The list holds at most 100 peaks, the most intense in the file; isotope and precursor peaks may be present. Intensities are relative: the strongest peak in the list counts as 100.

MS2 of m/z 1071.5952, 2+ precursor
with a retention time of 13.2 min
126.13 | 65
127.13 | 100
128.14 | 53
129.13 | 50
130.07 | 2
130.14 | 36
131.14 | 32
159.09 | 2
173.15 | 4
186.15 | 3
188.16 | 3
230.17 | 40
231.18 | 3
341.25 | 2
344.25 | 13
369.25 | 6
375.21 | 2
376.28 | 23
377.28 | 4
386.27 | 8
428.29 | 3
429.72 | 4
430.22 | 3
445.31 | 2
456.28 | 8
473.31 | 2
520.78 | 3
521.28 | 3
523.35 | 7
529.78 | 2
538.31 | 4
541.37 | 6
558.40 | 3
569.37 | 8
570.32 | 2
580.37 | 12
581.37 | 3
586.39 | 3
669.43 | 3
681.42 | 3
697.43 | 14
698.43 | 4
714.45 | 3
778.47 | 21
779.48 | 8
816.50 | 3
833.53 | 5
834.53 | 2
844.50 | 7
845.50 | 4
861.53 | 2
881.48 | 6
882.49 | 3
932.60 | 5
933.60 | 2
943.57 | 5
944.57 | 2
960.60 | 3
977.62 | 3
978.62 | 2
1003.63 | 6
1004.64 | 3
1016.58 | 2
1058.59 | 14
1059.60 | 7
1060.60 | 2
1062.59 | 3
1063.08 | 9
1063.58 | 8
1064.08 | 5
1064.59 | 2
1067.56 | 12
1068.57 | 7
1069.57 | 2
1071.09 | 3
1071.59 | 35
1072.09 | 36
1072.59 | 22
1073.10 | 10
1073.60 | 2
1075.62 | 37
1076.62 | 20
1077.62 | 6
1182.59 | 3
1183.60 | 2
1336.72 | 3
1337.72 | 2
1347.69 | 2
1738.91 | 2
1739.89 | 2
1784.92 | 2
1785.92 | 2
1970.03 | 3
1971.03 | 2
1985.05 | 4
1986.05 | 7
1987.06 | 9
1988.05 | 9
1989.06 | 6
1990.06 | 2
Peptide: [+229.1629]-RSIQFVDWCPTGFK[+229.1629], 0.99
Modifications: a TMT 6/10/11-plex tag on the N-terminus and a TMT 6/10/11-plex tag on K14 | Mass error: +12.2 ppm | Matched intensity: 85%
Marked peaks: 376.28: y1+, 523.35: y2+, 580.37: y3+, 681.42: y4+, 778.47: y5+, 881.48: y6+, 1067.56: y7+, 1182.59: y8+, 386.27: b1+, 473.31: b2+, 586.39: b3+, 714.45: b4+, 861.53: b5+, 960.60: b6+, 1075.62: b7+, 538.31: b7++, 1738.91: y13-H2O+, 456.28: b2-NH3+, 569.37: b3-NH3+, 697.43: b4-NH3+, 844.50: b5-NH3+, 943.57: b6-NH3+, 1058.59: b7-NH3+, 1347.69: b9-NH3+, 445.31: a2+, 558.40: a3+, 833.53: a5+, 932.60: a6+, 1062.59: prec-H2O++, 1063.08: prec-NH3++, 1071.59: prec++, 375.21: internal QFV, 159.09: immonium W, 230.17: whole tag, 126.13: tag reporter, 127.13: tag reporter, 128.14: tag reporter, 129.13: tag reporter, 130.14: tag reporter, 131.14: tag reporter, 231.18: whole tag 13C, 377.28: y1+ 13C, 581.37: y3+ 13C, 698.43: b4-NH3+ 13C, 779.48: y5+ 13C, 834.53: a5+ 13C, 845.50: b5-NH3+ 13C, 882.49: y6+ 13C, 933.60: a6+ 13C, 944.57: b6-NH3+ 13C, 1059.60: b7-NH3+ 13C, 1060.60: b7-NH3+ 13C2, 1063.58: prec-NH3++ 13C, 1064.08: prec-NH3++ 13C2, 1064.59: prec-NH3++ 13C3, 1068.57: y7+ 13C, 1069.57: y7+ 13C2, 1072.09: prec++ 13C, 1072.59: prec++ 13C2, 1073.10: prec++ 13C3, 1076.62: b7+ 13C, 1077.62: b7+ 13C2, 1183.60: y8+ 13C

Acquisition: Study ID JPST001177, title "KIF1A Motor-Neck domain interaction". The biological material was derived from Sus scrofa. Enzyme: trypsin. Spectra were recorded on LTQ Orbitrap Velos using HCD fragmentation.